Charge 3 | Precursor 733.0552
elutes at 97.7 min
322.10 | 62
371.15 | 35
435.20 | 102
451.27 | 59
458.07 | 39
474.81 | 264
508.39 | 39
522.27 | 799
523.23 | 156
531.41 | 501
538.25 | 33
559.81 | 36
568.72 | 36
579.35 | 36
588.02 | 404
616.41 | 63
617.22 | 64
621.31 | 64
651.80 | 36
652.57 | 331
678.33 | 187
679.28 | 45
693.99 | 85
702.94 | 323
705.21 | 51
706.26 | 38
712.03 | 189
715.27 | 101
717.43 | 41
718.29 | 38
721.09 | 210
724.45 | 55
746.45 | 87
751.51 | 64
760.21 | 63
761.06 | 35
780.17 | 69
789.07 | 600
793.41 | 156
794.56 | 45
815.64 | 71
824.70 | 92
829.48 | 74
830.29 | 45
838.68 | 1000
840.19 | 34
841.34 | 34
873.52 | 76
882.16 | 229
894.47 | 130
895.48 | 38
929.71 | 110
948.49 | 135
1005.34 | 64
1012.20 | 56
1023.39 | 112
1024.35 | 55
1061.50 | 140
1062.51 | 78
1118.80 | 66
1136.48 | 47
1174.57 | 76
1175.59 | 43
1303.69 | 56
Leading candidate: (+304.21)-ALQEW(+15.99)ILETDGVSLM(+15.99)R (0.75)
Peak identities:
322.10  y2
435.20  y3
522.27  y4
621.31  y5
678.33  y6
793.41  y7
894.47  y8
1023.39  y9
1136.48  y10
568.72  y10^2+
746.45  b4
948.49  b5
474.81  b5^2+
1061.50  b6
531.41  b6^2+
1174.57  b7
588.02  b7^2+
1303.69  b8
652.57  b8^2+
702.94  b9^2+
789.07  b11^2+
838.68  b12^2+
882.16  b13^2+
1012.20  b15^2+
693.99  b9-H2O^2+
751.51  b10-H2O^2+
829.48  b12-H2O^2+
929.71  b14-H2O^2+
523.23  y4 13C
679.28  y6 13C
794.56  y7 13C
895.48  y8 13C
1024.35  y9 13C
1062.51  b6 13C
1175.59  b7 13C

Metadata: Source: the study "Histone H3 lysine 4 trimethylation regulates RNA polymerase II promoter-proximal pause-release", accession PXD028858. The sample material stems from Mus musculus. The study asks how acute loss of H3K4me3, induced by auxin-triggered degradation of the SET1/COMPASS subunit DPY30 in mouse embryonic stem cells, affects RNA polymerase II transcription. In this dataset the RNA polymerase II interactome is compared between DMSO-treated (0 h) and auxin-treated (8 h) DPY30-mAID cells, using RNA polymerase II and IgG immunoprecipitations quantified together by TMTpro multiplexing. Recorded for this sample: strain: E14 embryonic stem cells, DPY30-mAID; material: cells; extract: immunoprecipitate; mixed conditions: vehicle (DMSO) 0 h and auxin 8 h; anti-RNA polymerase II and IgG control pull-downs. Digestion enzyme: trypsin. Spectra were recorded on Orbitrap Fusion Lumos using CID fragmentation. The fragment scans are low resolution (about ±0.5 m/z).